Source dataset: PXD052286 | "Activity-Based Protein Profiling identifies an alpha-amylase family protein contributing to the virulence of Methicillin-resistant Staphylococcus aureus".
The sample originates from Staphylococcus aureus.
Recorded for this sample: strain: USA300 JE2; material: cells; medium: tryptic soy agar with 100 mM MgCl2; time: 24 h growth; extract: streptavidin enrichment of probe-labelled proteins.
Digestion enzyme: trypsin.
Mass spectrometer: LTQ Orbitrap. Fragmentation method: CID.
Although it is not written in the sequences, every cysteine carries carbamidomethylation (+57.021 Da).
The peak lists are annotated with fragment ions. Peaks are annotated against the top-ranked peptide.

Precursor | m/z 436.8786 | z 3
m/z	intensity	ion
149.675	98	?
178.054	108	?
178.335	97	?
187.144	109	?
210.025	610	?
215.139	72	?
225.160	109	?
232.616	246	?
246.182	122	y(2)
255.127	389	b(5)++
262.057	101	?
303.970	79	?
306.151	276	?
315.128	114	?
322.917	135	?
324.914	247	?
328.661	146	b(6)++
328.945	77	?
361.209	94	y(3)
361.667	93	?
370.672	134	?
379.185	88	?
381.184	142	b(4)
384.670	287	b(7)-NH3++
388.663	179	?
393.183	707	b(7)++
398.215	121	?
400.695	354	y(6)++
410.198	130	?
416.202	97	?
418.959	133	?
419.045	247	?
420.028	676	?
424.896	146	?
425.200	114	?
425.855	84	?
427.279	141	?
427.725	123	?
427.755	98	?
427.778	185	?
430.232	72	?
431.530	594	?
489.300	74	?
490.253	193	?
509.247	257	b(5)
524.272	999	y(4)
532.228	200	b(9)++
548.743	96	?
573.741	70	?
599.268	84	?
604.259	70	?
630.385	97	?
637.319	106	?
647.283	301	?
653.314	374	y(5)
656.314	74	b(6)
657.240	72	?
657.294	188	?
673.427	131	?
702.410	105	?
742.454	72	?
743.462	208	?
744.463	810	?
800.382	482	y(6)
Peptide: SHGVQFEYDVK 99%
Modifications: none; Elemental formula: C59H85N15O19; Bonds covered: 6 of 10; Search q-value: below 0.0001; Residues the ladder does not order: S1-V4, V10-K11